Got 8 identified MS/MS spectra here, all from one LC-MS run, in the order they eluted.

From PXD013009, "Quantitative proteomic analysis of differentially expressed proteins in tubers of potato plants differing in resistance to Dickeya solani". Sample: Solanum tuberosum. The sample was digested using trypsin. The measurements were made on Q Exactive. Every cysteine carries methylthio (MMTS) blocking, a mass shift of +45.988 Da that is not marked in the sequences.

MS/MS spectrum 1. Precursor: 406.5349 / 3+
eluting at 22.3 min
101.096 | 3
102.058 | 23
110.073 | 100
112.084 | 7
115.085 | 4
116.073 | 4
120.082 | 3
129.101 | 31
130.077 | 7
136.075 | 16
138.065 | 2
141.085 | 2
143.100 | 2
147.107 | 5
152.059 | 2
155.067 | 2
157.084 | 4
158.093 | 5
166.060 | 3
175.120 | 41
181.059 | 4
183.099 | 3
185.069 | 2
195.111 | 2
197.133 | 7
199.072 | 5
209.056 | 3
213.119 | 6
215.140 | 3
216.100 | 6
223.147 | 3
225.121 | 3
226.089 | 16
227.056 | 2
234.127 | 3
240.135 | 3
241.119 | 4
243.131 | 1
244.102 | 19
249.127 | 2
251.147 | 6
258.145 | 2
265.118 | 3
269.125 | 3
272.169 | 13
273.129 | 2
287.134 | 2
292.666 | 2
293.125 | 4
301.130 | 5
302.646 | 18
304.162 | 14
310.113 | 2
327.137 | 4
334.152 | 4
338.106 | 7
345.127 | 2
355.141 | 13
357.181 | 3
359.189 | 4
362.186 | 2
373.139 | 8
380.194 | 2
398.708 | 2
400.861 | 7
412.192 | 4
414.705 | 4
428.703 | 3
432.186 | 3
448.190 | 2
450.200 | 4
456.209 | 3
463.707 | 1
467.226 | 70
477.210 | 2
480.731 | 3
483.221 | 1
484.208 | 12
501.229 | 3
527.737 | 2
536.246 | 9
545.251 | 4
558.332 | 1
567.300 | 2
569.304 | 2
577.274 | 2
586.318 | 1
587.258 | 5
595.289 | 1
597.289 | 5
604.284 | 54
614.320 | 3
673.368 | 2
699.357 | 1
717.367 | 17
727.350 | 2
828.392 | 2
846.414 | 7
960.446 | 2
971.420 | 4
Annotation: 110.073: imm(H); 467.226: y3; 604.284: y4; 175.120: y1; 302.646: y4++; 717.367: y5; 136.075: imm(Y); 304.162: y2; 484.208: b4-NH3; 536.246: y8-H2O++; 846.414: y6; 400.861: parent-NH3+++; 301.130: int HY; 597.289: b5-NH3; 158.093: y1-NH3; 587.258: y4-NH3; 414.705: y6-H2O++; 241.119: b2-NH3; 359.189: y5++; 545.251: y8++; 450.200: y3-NH3; 480.731: y7++; 240.135: b2-H2O; 614.320: b5; 501.229: b4; 357.181: int NEL; 287.134: y2-NH3; 362.186: int ELH-H2O; 258.145: b2; 828.392: y6-H2O; 960.446: y7; 380.194: int ELH; 483.221: b4-H2O; 699.357: y5-H2O; 586.318: a5
Best hit: KENELHYER
Certainty: near certain, 99%

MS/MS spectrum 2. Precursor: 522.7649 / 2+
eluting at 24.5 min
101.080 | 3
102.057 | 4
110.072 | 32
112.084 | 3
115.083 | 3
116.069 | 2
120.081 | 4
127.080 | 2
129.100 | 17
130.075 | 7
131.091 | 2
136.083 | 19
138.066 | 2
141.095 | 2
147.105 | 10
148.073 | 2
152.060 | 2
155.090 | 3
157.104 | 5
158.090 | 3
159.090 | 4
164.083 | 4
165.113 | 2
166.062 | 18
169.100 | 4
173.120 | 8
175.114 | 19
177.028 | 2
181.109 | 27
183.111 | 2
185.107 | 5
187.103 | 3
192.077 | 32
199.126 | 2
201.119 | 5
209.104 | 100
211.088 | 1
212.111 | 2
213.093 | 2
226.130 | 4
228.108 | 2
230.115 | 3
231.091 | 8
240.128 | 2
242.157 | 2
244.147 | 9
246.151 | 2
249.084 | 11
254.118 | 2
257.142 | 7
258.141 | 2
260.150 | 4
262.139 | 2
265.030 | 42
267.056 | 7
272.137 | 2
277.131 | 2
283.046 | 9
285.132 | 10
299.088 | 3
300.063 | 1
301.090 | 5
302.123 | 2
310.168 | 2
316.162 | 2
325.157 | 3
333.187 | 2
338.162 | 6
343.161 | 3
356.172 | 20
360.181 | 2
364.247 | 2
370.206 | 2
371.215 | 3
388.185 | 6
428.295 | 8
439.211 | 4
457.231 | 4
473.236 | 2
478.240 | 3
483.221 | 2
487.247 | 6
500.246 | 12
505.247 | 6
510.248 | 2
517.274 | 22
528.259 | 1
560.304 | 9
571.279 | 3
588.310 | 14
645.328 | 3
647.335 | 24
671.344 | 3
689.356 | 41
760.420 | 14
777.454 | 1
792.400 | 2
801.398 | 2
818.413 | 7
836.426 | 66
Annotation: 209.104: b2; 836.426: y8; 689.356: y7; 110.072: imm(H); 181.109: a2; 517.274: y5; 356.172: b3; 588.310: y6; 500.246: y5-NH3; 818.413: y8-H2O; 487.247: y9++; 338.162: b3-H2O; 120.081: imm(F); 439.211: b4-H2O; 671.344: y7-H2O; 158.090: y1-NH3; 478.240: y9-H2O++; 571.279: y6-NH3; 343.161: int APSS; 316.162: y3-NH3; 510.248: b5-H2O; 333.187: y3; 528.259: b5
Best hit: AHFTAPSSAR
Certainty: near certain, 99%

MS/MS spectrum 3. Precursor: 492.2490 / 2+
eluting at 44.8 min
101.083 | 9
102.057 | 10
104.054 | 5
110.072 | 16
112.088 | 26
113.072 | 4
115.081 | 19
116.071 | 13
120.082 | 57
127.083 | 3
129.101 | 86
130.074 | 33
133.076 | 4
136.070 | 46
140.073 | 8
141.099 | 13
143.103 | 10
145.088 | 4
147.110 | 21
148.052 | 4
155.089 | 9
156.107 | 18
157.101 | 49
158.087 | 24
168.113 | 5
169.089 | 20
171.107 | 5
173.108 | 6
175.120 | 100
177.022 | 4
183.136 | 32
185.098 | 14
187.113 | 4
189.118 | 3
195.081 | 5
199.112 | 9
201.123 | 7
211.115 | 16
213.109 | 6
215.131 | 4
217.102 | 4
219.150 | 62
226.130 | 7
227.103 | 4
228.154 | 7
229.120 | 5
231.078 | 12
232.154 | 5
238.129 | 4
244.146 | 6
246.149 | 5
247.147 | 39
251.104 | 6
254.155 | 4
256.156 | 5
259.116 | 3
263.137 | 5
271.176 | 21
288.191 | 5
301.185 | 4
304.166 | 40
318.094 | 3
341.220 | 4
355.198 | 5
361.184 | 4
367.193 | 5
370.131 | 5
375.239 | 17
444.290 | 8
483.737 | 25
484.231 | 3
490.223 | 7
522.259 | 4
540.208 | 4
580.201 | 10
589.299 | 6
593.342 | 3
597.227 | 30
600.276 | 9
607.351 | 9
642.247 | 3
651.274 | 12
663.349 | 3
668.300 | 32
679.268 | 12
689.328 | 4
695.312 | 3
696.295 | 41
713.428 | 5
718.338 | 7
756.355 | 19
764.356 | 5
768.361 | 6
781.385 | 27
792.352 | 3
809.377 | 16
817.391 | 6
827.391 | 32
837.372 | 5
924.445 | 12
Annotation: 175.120: y1; 696.295: b6; 668.300: a6; 827.391: y7; 597.227: b5; 781.385: a7; 112.088: imm(R-NH3); 483.737: parent-NH3++; 271.176: y2-NH3; 756.355: y6; 809.377: b7; 211.115: b2-NH3; 679.268: b6-NH3; 580.201: b5-NH3; 607.351: y5; 444.290: y4; 540.208: b4; 792.352: b7-NH3
Best hit: RACYGVLR
Certainty: near certain, 99%

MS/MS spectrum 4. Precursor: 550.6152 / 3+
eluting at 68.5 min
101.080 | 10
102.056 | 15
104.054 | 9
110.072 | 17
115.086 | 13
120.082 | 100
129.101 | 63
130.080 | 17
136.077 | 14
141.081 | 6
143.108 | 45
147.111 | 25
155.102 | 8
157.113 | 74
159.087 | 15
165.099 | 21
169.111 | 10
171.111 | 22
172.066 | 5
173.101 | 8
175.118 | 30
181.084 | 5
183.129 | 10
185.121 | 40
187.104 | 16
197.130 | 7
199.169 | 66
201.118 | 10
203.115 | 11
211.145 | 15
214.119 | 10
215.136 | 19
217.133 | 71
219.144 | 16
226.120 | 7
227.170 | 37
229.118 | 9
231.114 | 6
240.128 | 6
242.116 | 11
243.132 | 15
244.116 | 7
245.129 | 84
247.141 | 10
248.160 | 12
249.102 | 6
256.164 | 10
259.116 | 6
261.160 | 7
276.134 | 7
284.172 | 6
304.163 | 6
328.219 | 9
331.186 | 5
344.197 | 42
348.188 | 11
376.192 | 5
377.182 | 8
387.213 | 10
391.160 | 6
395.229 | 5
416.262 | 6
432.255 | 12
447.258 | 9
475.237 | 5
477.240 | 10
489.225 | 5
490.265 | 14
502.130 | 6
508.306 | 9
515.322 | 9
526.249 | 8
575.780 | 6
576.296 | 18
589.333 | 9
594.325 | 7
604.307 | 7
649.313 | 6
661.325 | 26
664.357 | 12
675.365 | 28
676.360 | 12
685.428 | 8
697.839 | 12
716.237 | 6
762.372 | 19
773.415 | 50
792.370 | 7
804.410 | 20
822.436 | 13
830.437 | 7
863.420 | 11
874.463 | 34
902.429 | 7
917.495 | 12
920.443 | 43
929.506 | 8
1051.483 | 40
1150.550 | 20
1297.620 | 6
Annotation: 120.082: imm(F); 129.101: a2; 920.443: y9; 344.197: int VPF; 1051.483: y10; 661.325: y6; 147.111: y1; 1150.550: y11; 762.372: y7; 102.056: imm(E); 432.255: y3; 697.839: y13++; 863.420: y8; 256.164: b3; 104.054: imm(M); 526.249: y10++; 604.307: y5; 902.429: y9-H2O; 1297.620: y12; 649.313: y12++; 575.780: y11++; 475.237: int PFVM
Best hit: VGVPFVMGTTGGDREK
Certainty: near certain, 99%
Another precursor seems to contribute: ALLEVVESGGK [z=2] - 348.188: y4; 576.296: y6; 675.365: y7; 804.410: y8; 917.495: y9

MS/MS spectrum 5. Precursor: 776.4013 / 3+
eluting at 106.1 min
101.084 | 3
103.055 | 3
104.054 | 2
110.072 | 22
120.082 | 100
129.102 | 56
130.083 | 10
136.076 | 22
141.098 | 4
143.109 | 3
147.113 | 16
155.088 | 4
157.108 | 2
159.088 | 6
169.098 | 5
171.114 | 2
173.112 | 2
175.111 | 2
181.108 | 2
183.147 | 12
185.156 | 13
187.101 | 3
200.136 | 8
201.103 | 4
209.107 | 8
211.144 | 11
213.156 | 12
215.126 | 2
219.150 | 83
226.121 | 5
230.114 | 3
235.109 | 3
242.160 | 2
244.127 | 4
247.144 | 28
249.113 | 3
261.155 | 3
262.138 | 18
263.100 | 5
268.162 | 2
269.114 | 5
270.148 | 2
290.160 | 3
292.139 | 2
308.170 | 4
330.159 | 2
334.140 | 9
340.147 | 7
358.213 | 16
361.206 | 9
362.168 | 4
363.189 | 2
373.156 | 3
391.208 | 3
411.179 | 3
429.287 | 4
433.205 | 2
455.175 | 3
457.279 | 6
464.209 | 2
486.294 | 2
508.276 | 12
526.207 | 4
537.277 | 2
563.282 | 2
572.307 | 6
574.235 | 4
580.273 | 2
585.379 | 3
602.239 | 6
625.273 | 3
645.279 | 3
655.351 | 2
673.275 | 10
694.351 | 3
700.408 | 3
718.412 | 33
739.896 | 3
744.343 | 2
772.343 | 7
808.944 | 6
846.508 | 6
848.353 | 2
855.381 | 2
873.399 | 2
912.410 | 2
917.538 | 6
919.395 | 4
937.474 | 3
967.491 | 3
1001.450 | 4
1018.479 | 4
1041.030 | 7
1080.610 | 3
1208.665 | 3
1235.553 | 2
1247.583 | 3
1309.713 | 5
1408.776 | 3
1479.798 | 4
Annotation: 120.082: imm(F); 219.150: a2; 129.102: y1-H2O; 718.412: y6; 247.144: b2; 136.076: imm(Y); 110.072: imm(H); 262.138: y2; 358.213: int PIF; 147.113: y1; 508.276: y4; 211.144: int PI; 334.140: int FDA; 361.206: y3; 1041.030: y19++; 572.307: int PIFVD; 808.944: y15++; 457.279: int PIFV; 917.538: y8; 846.508: y7; 1309.713: y12; 263.100: int FD; 244.127: y2-H2O; 308.170: int HAV; 1018.479: b9; 362.168: int VFD; 1479.798: y14; 1080.610: y9; 1247.583: b12; 1408.776: y13; 1208.665: y11; 411.179: int AMHA; 694.351: y19+++; 967.491: y18++; 700.408: y6-H2O; 235.109: int AY; 230.114: int TGA; 181.108: y3++; 433.205: int VFDA; 655.351: y12++; 171.114: int AV; 580.273: b5; 104.054: imm(M)
Best hit: FVFDAMHAVTGAYAKPIFVDK
Certainty: near certain, 99%

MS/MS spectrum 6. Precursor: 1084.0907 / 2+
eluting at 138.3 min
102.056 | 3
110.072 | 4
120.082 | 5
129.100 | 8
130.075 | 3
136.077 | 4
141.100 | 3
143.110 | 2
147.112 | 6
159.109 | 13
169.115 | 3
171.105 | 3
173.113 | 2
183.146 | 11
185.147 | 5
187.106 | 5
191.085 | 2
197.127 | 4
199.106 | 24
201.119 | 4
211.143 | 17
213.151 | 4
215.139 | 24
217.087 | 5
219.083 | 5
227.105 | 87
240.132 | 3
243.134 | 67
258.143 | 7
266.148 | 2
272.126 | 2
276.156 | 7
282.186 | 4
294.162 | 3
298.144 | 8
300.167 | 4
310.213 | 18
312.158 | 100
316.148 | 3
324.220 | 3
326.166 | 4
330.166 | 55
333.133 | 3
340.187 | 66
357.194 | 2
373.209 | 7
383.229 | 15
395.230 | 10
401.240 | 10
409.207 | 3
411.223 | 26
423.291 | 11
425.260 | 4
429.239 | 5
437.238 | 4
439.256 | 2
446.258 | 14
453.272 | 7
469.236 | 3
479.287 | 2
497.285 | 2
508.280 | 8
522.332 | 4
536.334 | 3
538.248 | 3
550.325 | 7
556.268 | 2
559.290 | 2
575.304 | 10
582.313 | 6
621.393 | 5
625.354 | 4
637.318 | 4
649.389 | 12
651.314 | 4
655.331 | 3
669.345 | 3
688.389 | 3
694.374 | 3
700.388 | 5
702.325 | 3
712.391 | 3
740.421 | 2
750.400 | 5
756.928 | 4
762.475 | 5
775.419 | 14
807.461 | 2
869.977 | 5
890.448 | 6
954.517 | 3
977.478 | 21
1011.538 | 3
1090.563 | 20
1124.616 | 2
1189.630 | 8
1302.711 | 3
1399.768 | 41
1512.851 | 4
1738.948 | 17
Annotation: 312.158: b3-H2O; 243.134: b2; 340.187: int PEL; 330.166: b3; 1399.768: y13; 411.223: b4-H2O; 215.139: a2; 977.478: y9; 1090.563: y10; 310.213: int PLV; 211.143: int LP; 1738.948: y16; 775.419: y7; 446.258: y4; 649.389: int PELPLV; 401.240: a4; 575.304: y5; 508.280: b5-H2O; 1189.630: y11; 453.272: int ELPL; 550.325: int PELPL; 258.143: y2-H2O; 276.156: y2; 147.112: y1; 890.448: y8; 869.977: y16++; 700.388: y13++; 187.106: int SV; 429.239: b4; 750.400: b7-H2O; 437.238: int PELP; 1512.851: y14; 637.318: b6-H2O; 756.928: y14++; 197.127: int VP; 625.354: int PLVISD; 954.517: y18-NH3++; 102.056: imm(E); 688.389: y6; 1302.711: y12; 316.148: int ESV; 655.331: b6; 439.256: int VPEL
Best hit: IESVPELPLVISDSIEGIEK
Certainty: near certain, 99%

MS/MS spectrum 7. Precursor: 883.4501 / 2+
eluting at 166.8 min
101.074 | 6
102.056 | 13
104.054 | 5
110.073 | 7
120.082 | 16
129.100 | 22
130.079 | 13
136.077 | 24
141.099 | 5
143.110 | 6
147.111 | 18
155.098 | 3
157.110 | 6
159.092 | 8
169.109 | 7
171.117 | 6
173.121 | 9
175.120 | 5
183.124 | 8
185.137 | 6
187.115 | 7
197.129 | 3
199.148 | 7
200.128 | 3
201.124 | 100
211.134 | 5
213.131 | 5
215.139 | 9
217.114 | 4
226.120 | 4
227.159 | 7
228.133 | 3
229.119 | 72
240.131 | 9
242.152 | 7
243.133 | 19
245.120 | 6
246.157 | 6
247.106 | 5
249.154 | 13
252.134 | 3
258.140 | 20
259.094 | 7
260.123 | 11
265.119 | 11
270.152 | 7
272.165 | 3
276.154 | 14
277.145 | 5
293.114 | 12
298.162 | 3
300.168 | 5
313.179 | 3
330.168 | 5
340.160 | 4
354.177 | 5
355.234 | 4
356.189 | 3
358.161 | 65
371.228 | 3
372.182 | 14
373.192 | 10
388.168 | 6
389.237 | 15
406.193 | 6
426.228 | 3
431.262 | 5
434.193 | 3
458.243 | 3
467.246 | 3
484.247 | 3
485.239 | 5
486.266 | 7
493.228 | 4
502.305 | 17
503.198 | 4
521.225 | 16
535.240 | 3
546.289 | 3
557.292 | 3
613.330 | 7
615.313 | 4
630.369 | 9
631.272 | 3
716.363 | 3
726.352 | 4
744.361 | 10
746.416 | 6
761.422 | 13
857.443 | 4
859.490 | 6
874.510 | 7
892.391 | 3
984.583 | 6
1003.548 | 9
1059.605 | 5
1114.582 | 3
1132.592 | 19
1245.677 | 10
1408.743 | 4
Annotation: 201.124: a2; 229.119: b2; 358.161: b3; 136.077: imm(Y); 1132.592: y9; 243.133: int LE; 147.111: y1; 521.225: b4; 389.237: y3; 276.154: y2; 761.422: y6; 102.056: imm(E); 293.114: int EY; 265.119: int EY-CO; 373.192: int LMQ; 1245.677: y10; 215.139: int LE-CO; 1003.548: y8; 874.510: y7; 242.152: int QL; 259.094: int EE; 104.054: imm(M); 330.168: a3; 355.234: int QLI; 1408.743: y11; 493.228: a4; 535.240: int EYIE; 892.391: b7; 371.228: y3-H2O; 1114.582: y9-H2O
Best hit: DLEYIEELMQLIEK
Certainty: near certain, 99%

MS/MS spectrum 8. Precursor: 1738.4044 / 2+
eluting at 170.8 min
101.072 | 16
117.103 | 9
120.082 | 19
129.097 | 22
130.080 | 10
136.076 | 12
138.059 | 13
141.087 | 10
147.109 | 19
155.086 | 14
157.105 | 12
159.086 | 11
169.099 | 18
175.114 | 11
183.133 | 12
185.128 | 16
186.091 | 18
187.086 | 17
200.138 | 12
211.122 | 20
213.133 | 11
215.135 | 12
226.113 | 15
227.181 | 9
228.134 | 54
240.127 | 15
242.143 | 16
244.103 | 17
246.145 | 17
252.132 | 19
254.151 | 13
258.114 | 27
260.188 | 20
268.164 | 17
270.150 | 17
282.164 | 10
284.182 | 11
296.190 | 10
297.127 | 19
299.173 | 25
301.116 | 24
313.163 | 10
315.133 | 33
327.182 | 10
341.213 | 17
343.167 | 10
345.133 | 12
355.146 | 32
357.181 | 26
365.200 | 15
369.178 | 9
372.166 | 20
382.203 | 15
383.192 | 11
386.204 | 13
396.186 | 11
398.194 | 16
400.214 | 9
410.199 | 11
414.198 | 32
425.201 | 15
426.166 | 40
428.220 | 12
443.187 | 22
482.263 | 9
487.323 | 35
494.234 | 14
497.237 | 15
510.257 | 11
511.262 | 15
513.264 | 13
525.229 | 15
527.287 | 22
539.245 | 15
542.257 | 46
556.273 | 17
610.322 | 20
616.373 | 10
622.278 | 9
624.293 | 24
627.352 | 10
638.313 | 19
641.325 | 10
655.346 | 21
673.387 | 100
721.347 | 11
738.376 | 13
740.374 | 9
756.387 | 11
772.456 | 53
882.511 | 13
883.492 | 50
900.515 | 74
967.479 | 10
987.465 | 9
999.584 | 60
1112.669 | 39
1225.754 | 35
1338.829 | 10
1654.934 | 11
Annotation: 673.387: y6; 900.515: y8; 999.584: y9; 228.134: b2; 772.456: y7; 883.492: y8-NH3; 542.257: b5; 1112.669: y10; 487.323: y4; 1225.754: y11; 315.133: int ENA; 414.198: int QVGE; 357.181: b3; 299.173: int NAL; 301.116: int GEN; 443.187: int QENA; 655.346: b6; 120.082: imm(F); 638.313: b6-NH3; 101.072: imm(Q); 525.229: b5-NH3; 738.376: b7-H2O; 882.511: y8-H2O; 200.138: a2; 756.387: b7; 967.479: b10-H2O; 1338.829: y12; 616.373: y5
Best hit: VQENALTGTATTFDDASVANMILLVQVGENLLK
Certainty: very likely, 90%